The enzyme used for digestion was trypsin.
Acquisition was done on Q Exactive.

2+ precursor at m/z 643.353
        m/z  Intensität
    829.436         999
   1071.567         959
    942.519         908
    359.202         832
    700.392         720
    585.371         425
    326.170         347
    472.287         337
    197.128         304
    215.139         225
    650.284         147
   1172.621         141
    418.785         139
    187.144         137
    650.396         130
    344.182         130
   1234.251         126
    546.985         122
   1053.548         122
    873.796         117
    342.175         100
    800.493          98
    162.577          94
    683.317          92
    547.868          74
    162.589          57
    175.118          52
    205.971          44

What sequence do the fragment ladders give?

The precursor appears at m/z 643.353 with charge 2+; its neutral mass is 1284.691 Da.

y ladder as read from the C-terminus, with water plus a proton (19.018) as the base:
y1 175.118: +156.100 = R
y3 359.202: +184.084 = possibly P + S
y4 472.287: +113.085 = L/I
y5 585.371: +113.084 = L/I
y6 700.392: +115.021 = D
y7 829.436: +129.044 = E
y8 942.519: +113.083 = L/I
y9 1071.567: +129.048 = E
y10 1172.621: +101.054 = T
What is left from the last y ion to MH+: 113.08 = L/I

From the N-terminus, the b series, with one proton (1.007) as its origin:
b2 215.139: +214.132 = possibly L/I + T
b3 344.182: +129.043 = E

So far the sequence reads LTELEDLL<gap 184.084>R, with masses in place of the unread parts. Any L could be I.

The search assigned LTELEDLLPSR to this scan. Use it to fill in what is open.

- PS: calculated 184.085, observed 184.084
Its calculated mass is 1284.693 Da, and the precursor gives 1284.691.

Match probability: 99%
Peak annotations: 175.118 = y1 | 187.144 = a2 | 197.128 = b2-H2O | 215.139 = b2 | 326.170 = b3-H2O | 342.175 = y3-NH3 | 344.182 = b3 | 359.202 = y3 | 472.287 = y4 | 585.371 = y5 | 683.317 = b6-H2O | 700.392 = y6 | 829.436 = y7 | 942.519 = y8 | 1053.548 = y9-H2O | 1071.567 = y9 | 1172.621 = y10